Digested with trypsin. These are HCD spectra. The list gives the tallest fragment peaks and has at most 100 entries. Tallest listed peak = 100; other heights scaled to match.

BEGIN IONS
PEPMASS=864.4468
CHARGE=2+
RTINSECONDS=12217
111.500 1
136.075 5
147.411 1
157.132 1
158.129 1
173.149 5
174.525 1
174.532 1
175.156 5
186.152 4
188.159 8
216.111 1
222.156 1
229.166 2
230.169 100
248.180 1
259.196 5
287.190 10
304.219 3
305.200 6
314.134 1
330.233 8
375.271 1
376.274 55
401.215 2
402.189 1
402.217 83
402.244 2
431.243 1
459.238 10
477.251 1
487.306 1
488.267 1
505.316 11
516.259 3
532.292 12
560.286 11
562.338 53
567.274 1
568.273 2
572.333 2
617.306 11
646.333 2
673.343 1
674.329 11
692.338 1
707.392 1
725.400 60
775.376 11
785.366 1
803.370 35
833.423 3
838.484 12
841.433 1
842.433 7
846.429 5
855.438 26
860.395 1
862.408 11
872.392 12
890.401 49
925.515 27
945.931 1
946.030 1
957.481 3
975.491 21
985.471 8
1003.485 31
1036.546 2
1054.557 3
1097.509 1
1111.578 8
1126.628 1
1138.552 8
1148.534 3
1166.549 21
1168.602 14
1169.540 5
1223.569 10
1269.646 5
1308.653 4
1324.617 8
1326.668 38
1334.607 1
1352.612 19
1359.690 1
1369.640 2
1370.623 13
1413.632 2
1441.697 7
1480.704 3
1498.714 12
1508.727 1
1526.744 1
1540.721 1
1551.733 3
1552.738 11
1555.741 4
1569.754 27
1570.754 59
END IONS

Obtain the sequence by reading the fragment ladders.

The neutral mass of the precursor (m/z 864.4468, 2+) is 1726.879 Da.

The y series goes from the C-terminus, and its starting value is water plus a proton (19.018):
y1 376.274: +357.256 = K(+229.16)
y2 505.316: +129.042 = E
y3 562.338: +57.022 = G
y4 725.400: +163.062 = Y
y5 838.484: +113.084 = L/I
y6 925.515: +87.031 = S
y7 1054.557: +129.042 = E
y8 1111.578: +57.021 = G
y9 1168.602: +57.024 = G
y10 1269.646: +101.044 = T
y11 1326.668: +57.022 = G
y12 1441.697: +115.029 = maybe D
Intact peptide (MH+) less the final y ion: 286.19 = G with the terminal +229.16

b ladder as read from the N-terminus, with a proton (1.007) as the base:
b1 287.190: +286.183 = G with the terminal +229.16
b2 402.217: +115.027 = maybe D
b3 459.238: +57.021 = G
b4 560.286: +101.048 = T
b5 617.306: +57.020 = G
b6 674.329: +57.023 = G
b7 803.370: +129.041 = E
b8 890.401: +87.031 = S
b9 1003.485: +113.084 = L/I
b10 1166.549: +163.064 = Y
b11 1223.569: +57.020 = G
b12 1352.612: +129.043 = E
MH+ - H2O - last b ion: 357.26 = K(+229.16)

Putting the steps together: [TMT6plex]-G<115.027>GTGGESLYGEK[TMT6plex]. This is not a full sequence. L stands for leucine or isoleucine, which have the same mass.

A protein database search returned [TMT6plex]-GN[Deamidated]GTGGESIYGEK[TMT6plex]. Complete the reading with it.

The gap of 115.027 is N[Deamidated], calculated 115.027.
Total: 1726.878 Da calculated, 1726.879 Da from the precursor.

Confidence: firm, 99%
Assigned peaks:
y1	376.27
y2	505.32
y3	562.34
y4	725.40
y5	838.48
y6	925.52
y7	1054.56
y8	1111.58
y9	1168.60
y10	1269.65
y11	1326.67
y12	1441.70
b1	287.19
b2	402.22
b3	459.24
b4	560.29
b5	617.31
b6	674.33
b7	803.37
b8	890.40
b9	1003.49
b10	1166.55
b11	1223.57
b12	1352.61
y2-H2O	487.31
y4-H2O	707.39
y7-H2O	1036.55
y11-H2O	1308.65
b7-H2O	785.37
b8-H2O	872.39
b9-H2O	985.47
b10-H2O	1148.53
b12-H2O	1334.61
a1	259.20
a3	431.24
a4	532.29
a6	646.33
a7	775.38
a8	862.41
a9	975.49
a10	1138.55
a12	1324.62
p-H2O^2	855.44
imm(Y)	136.08
cleaved tag	230.17